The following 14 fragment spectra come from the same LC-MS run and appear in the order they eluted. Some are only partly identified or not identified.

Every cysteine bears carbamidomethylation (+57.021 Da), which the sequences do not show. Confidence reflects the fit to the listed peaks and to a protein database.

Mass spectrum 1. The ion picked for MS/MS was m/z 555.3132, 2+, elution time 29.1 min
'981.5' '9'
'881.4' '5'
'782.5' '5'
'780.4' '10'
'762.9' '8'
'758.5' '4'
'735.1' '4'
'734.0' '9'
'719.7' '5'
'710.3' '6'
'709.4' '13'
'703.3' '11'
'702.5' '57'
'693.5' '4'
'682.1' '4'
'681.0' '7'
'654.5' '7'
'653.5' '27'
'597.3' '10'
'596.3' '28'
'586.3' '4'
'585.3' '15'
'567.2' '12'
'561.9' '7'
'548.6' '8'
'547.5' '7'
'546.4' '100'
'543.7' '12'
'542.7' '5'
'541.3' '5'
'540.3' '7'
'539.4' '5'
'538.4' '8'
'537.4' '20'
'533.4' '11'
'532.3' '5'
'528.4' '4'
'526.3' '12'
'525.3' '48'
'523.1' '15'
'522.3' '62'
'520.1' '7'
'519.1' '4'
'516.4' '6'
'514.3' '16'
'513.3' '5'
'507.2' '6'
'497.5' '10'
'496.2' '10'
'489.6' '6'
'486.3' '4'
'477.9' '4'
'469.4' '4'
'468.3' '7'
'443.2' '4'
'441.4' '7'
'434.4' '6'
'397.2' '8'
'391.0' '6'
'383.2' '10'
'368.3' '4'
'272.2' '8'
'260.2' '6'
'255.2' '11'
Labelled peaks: nothing assigned
Best candidate: unidentified

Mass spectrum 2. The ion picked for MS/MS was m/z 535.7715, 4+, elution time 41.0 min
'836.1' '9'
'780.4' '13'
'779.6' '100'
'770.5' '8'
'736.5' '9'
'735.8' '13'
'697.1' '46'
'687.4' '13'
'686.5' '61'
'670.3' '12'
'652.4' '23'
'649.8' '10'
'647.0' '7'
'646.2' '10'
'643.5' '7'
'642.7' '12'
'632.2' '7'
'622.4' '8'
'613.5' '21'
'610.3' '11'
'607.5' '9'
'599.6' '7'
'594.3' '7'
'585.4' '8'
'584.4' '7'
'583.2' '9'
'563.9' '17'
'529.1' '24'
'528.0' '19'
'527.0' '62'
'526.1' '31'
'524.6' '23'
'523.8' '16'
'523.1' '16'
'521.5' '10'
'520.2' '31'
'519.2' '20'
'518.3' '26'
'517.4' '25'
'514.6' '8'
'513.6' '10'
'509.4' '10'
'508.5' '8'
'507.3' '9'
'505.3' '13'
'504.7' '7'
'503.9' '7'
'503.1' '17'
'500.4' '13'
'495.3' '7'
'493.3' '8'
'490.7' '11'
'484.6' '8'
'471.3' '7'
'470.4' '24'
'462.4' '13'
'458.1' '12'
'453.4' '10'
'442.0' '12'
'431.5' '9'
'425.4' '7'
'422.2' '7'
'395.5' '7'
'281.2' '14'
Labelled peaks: nothing assigned
Best candidate: none found

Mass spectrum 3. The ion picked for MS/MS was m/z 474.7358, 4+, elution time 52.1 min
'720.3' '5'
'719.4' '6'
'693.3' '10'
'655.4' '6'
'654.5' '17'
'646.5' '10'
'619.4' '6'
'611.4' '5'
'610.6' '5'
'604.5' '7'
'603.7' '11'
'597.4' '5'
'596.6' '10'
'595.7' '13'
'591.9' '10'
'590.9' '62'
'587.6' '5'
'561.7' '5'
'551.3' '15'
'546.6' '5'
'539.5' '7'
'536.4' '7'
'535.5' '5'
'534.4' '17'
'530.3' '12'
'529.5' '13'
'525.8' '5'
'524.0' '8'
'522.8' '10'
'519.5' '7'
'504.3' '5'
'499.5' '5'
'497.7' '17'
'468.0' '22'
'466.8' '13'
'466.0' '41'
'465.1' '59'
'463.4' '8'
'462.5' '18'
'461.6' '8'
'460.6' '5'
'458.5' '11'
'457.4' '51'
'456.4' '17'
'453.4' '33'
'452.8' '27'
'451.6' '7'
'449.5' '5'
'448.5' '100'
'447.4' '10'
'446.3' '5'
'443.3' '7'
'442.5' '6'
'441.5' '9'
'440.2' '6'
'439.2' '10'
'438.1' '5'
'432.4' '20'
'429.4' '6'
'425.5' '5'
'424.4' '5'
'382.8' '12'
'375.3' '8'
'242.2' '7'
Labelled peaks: nothing assigned
Best candidate: no reliable match

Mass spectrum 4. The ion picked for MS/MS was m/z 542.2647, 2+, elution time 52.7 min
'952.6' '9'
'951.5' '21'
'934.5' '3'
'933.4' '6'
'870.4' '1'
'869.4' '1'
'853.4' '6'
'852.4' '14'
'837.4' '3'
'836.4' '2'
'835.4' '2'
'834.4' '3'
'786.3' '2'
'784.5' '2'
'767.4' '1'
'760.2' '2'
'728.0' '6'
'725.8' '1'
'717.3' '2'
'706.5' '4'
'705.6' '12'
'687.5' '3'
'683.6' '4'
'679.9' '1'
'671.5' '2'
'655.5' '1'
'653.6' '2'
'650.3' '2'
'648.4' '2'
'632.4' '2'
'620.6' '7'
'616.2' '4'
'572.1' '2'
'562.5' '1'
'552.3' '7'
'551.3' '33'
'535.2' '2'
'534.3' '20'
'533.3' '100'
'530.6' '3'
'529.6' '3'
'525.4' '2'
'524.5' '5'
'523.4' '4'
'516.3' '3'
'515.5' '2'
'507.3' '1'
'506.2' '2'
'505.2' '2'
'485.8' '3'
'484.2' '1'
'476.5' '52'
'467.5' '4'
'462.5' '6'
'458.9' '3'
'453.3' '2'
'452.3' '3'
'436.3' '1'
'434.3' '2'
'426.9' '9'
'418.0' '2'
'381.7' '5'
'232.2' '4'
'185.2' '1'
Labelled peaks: 232.2 y2 | 434.3 y4 | 476.5 y9++ | 516.3 y5-NH3 | 551.3 b5 | 552.3 b5 13C | 834.4 b8-H2O | 852.4 b8 | 853.4 b8 13C | 952.6 y9
Best candidate: MANFSVTTGR 0.75

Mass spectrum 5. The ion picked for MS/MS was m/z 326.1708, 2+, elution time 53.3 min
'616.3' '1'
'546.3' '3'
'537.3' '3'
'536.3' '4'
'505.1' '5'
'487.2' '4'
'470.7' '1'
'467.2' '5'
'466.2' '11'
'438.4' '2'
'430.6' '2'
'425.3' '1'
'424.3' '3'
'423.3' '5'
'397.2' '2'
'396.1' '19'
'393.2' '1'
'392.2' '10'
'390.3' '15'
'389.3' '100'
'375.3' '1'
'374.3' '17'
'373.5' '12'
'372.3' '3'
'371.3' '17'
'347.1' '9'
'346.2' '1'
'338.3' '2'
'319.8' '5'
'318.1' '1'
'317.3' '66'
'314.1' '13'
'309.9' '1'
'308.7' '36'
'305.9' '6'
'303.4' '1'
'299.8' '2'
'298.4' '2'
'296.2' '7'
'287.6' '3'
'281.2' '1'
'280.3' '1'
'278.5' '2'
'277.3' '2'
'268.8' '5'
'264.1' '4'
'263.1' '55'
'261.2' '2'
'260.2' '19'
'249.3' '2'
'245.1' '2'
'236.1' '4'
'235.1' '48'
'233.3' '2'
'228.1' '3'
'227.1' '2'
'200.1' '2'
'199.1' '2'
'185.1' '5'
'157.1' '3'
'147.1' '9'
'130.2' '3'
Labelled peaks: nothing assigned
Best candidate: none found

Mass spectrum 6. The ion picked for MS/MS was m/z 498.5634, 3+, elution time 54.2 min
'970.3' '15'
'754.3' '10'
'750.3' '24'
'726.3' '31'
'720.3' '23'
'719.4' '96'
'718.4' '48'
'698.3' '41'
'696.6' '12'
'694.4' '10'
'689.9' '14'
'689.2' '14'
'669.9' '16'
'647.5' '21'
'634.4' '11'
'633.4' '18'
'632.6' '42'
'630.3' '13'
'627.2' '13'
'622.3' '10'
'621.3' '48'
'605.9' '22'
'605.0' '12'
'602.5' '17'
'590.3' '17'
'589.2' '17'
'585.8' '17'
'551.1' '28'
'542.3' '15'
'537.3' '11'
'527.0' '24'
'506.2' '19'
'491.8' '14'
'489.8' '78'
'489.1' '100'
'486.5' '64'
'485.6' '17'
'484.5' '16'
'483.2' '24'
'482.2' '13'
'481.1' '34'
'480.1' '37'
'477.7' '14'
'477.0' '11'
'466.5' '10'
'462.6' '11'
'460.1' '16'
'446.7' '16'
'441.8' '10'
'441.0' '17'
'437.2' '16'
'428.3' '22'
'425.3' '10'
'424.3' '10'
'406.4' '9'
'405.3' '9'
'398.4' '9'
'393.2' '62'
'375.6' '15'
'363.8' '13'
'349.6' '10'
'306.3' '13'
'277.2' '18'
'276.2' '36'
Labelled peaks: 306.3 y2 | 375.6 y6++ | 393.2 y3 | 437.2 b7++ | 506.2 y4 | 621.3 y5 | 622.3 y5 13C | 627.2 b5-H2O | 750.3 y6
Best candidate: EKEEEVEDLSMR 0.95
Modifications: none
Formula: C60H100N16O26S

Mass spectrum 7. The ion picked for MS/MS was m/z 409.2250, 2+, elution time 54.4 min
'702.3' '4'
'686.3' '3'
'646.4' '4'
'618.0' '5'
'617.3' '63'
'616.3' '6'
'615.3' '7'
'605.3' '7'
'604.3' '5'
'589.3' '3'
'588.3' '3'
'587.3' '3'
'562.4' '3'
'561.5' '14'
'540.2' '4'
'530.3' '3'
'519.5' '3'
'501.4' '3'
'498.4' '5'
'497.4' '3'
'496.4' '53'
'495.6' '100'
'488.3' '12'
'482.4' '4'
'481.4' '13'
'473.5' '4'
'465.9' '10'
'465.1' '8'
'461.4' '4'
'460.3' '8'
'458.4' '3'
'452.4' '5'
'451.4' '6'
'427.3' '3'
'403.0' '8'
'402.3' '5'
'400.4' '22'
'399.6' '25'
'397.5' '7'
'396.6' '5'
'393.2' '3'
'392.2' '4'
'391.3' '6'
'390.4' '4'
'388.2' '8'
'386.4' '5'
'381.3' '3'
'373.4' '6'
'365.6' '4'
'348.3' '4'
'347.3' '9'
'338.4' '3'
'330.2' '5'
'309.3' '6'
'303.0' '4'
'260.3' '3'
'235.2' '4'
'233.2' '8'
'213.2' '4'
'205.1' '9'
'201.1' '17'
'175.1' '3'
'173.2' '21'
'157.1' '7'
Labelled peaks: 173.2 a2 | 175.1 y1 | 201.1 b2 | 330.2 b3 | 373.4 y3 | 488.3 y4 | 617.3 y5
Best candidate: SLEDVVR 0.70

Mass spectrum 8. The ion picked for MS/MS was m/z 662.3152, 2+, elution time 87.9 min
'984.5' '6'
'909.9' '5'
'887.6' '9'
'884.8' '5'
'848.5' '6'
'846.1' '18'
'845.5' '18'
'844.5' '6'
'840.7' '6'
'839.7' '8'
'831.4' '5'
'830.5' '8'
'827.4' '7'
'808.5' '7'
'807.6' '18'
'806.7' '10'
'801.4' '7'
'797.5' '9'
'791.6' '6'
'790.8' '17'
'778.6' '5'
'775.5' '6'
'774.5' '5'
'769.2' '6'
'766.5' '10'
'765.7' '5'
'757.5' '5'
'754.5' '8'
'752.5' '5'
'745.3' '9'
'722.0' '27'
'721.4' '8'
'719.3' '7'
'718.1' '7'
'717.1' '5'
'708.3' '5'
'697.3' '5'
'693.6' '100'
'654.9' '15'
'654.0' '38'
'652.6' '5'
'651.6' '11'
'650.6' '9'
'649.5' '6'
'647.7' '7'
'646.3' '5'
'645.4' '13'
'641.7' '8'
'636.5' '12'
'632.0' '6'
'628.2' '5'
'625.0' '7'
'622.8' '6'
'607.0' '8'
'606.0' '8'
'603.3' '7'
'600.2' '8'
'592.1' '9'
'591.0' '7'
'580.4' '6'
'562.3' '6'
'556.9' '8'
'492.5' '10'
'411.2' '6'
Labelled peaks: nothing assigned
Best candidate: no peptide assigned

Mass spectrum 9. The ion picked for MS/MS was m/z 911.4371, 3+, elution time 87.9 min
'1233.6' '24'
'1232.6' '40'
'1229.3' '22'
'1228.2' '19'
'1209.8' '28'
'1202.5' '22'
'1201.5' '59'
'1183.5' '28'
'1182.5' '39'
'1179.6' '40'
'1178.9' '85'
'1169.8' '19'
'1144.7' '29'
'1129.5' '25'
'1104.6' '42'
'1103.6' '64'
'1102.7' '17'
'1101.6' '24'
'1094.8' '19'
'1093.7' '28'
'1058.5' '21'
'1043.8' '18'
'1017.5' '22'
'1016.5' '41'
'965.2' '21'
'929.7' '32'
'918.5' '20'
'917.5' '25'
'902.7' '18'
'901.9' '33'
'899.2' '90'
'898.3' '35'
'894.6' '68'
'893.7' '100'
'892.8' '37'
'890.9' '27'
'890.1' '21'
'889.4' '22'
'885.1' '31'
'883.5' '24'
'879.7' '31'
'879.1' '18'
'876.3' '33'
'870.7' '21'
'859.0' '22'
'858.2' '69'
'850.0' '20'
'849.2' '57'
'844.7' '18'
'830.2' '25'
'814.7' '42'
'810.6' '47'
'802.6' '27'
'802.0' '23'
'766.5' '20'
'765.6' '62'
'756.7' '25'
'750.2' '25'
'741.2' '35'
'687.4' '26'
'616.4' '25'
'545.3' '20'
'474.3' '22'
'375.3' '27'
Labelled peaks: nothing assigned
Best candidate: no reliable match

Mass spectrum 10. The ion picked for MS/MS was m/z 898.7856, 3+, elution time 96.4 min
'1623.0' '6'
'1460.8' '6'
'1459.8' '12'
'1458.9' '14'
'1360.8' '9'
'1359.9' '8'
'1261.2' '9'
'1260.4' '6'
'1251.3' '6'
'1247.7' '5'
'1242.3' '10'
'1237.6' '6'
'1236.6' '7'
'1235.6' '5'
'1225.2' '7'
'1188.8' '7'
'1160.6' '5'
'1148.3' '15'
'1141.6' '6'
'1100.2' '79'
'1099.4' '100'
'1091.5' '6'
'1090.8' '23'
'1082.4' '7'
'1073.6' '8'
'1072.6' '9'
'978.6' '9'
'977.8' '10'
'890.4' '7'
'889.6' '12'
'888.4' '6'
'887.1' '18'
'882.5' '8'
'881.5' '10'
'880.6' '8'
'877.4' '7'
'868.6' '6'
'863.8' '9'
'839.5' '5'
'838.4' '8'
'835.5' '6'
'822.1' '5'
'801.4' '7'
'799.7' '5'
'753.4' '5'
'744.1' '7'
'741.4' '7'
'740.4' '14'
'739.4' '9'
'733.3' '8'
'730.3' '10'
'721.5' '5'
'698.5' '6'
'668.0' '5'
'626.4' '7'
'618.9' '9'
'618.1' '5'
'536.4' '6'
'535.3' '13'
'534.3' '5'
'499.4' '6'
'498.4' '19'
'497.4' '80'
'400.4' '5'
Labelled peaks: nothing assigned
Best candidate: unknown

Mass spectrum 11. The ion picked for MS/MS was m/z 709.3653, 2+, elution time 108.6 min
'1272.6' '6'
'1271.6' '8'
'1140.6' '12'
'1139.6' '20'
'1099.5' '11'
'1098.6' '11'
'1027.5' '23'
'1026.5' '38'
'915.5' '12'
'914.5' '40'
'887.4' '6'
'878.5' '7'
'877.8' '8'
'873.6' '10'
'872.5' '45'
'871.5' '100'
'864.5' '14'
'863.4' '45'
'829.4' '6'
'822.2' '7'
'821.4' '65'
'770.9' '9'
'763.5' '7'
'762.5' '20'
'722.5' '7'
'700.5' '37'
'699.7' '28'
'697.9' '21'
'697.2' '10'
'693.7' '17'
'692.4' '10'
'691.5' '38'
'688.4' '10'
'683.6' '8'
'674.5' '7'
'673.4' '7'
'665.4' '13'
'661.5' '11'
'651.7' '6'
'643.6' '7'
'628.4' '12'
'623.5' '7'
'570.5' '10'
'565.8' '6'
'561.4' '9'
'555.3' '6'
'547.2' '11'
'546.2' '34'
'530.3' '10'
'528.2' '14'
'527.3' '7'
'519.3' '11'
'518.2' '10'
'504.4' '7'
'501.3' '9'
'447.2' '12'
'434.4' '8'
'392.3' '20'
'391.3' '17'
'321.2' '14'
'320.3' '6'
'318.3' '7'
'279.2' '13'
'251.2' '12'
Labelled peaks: 251.2 a2 | 279.2 b2 | 392.3 b3 | 501.3 y4 | 527.3 a4 | 555.3 b4 | 561.4 y9-H2O++ | 570.5 y9++ | 661.5 y5 | 700.5 precursor-H2O++ | 762.5 y6 | 763.5 y6 13C | 863.4 y7 | 864.5 y7 13C | 1026.5 y8 | 1027.5 y8 13C | 1139.6 y9 | 1140.6 y9 13C | 1271.6 b10 | 1272.6 b10 13C
Best candidate: MFLYTTCLLQK 0.99
Modifications: only the fixed ones
Formula: C65H104N14O17S2

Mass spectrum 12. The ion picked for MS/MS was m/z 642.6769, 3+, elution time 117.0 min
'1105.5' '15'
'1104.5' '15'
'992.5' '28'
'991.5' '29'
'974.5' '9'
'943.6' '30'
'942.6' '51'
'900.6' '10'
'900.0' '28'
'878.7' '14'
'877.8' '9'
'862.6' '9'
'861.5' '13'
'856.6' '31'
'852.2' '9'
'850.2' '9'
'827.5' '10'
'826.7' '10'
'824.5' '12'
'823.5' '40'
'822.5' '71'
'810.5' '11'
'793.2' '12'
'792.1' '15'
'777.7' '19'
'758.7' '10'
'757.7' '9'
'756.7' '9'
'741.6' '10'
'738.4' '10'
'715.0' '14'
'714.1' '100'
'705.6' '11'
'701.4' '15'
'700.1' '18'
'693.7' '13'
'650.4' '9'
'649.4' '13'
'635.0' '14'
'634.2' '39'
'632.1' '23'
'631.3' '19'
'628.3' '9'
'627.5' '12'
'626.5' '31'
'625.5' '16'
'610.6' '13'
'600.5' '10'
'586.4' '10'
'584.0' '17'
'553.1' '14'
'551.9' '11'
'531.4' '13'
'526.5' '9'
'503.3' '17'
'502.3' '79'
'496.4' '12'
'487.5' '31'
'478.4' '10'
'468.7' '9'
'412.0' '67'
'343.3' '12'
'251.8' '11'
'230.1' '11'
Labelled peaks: nothing assigned
Best candidate: unknown

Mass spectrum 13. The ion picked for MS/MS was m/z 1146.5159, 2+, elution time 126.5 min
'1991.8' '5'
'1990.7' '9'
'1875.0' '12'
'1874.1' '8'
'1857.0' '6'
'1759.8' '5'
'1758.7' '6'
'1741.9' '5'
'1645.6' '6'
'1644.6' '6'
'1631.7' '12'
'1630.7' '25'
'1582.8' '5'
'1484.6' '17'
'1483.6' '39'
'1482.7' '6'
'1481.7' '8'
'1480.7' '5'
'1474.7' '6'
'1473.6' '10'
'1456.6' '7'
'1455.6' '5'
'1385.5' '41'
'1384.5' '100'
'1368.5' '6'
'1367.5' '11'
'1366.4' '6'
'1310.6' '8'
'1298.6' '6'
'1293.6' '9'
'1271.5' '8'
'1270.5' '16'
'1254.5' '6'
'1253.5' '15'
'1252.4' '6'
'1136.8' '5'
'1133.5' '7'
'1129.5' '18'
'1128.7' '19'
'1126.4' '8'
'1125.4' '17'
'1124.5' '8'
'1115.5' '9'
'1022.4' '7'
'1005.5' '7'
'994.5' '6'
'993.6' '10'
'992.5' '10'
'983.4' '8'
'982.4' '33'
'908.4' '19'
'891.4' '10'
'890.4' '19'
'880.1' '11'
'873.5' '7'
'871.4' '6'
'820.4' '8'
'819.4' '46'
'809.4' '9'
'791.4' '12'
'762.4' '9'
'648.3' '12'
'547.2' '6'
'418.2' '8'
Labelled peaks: nothing assigned
Best candidate: no reliable match

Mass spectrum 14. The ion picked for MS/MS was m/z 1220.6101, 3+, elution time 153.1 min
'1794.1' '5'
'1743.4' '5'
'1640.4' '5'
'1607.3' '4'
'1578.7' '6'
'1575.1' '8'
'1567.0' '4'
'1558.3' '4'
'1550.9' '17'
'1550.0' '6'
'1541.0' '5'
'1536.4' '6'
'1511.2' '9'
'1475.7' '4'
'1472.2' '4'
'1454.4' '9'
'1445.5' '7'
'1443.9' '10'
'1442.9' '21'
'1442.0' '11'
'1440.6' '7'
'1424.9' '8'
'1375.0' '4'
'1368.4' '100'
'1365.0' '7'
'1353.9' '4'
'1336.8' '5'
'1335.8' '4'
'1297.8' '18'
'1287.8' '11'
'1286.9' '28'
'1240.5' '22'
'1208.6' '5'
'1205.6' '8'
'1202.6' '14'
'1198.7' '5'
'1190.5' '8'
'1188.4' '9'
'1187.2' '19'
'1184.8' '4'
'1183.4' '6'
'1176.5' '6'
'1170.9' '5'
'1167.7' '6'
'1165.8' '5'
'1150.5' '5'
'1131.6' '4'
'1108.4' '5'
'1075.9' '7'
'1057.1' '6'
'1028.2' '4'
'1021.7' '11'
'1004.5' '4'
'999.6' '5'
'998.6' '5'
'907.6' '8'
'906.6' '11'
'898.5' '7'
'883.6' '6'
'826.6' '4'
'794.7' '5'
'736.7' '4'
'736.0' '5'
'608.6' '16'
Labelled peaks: nothing assigned
Best candidate: no peptide assigned

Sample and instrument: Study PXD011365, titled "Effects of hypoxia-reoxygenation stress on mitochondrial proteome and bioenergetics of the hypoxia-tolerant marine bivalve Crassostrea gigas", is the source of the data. Sample from Magallana gigas. Cleavage enzyme: trypsin. Spectra were acquired by CID fragmentation. Expect fragment mass errors of up to 0.5 m/z.